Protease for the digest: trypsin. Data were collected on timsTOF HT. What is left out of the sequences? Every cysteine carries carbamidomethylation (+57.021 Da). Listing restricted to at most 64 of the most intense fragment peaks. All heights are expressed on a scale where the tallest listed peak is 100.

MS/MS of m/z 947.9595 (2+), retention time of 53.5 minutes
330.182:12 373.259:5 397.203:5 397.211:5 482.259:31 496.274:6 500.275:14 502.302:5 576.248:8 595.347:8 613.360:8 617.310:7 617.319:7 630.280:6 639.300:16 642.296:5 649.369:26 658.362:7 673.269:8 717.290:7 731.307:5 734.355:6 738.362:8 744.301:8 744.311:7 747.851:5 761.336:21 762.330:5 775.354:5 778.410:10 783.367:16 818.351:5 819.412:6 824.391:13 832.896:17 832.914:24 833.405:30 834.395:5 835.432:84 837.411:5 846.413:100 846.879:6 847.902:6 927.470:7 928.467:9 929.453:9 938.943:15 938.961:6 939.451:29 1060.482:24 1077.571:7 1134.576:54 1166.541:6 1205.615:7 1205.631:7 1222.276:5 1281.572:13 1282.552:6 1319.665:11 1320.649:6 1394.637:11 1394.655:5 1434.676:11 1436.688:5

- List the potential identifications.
  VMVMDNAGELGEFEVVR
Estimated confidence: confident, 99%

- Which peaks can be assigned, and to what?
  b3 at 330.182, y3 at 373.259, y4 at 502.302, b5 at 576.248, y5 at 649.369, b6-NH3 at 673.269, b7-NH3 at 744.301, b7 at 761.336, y6 at 778.410, y14++ at 783.367, b8 at 818.351, y15-NH3++ at 824.391, y15++ at 832.896, y15++ 13C at 833.405, y7 at 835.432, parent-H2O++ at 938.943, parent-NH3++ at 939.451, b10 at 1060.482, y9 at 1077.571, y10 at 1134.576, y11 at 1205.615, y12 at 1319.665, y13 at 1434.676

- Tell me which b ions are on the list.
  b3, b5, b7, b8 and b10.

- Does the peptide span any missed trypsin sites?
  It has none.

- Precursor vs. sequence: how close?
  m/z (calc) = 947.9555; error = +4.2 ppm.

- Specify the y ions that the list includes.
  y3, y4, y5, y6, y7, y9, y10, y11, y12, y13, y14 and y15.